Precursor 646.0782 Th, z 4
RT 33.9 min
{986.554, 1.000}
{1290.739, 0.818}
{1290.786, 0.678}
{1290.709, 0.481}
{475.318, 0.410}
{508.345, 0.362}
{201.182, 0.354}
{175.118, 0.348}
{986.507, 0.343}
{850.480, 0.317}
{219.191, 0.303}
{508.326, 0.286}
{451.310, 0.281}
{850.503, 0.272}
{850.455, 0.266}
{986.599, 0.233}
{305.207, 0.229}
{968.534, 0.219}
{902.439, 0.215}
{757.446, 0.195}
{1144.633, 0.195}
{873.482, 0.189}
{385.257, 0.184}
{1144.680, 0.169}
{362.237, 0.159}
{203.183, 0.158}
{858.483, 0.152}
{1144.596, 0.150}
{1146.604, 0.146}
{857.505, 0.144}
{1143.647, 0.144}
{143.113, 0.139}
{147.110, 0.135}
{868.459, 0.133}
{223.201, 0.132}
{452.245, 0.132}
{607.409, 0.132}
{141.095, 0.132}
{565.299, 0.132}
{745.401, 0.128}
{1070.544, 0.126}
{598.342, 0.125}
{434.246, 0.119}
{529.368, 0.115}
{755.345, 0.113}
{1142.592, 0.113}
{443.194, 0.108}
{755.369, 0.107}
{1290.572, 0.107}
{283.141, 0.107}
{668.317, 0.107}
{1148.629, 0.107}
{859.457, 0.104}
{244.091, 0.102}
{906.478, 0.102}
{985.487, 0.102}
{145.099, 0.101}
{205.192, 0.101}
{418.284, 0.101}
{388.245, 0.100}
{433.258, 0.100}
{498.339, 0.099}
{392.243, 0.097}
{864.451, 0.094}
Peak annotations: 451.310 = y1, 452.245 = b1, 508.345 = y2, 607.409 = y3, 668.317 = b3, 755.345 = b4, 902.439 = b5
Interpretation: [iTRAQ8plex]-M[Oxidation]TDSFTEQADQVTAEVGK[iTRAQ8plex]
Confidence in the match: 90%
Next best: n/a
Modifications: an iTRAQ 8-plex tag on the N-terminus, oxidation on M1 and an iTRAQ 8-plex tag on K18
Theoretical neutral mass: 2580.2839 Da
Error: -0.1 ppm
Intensity explained: 10%
Bond coverage: 7 of 17
Observed mass: 2580.284 Da
Residues the ladder does not order: T2-D3, T6-E15

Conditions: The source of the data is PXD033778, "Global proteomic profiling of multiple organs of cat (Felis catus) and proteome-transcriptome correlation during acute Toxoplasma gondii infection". The sample derives from Felis catus. Recorded for this sample: time: 7 days post-infection. Digestion enzyme: trypsin. Mass spectrometer: TripleTOF 5600.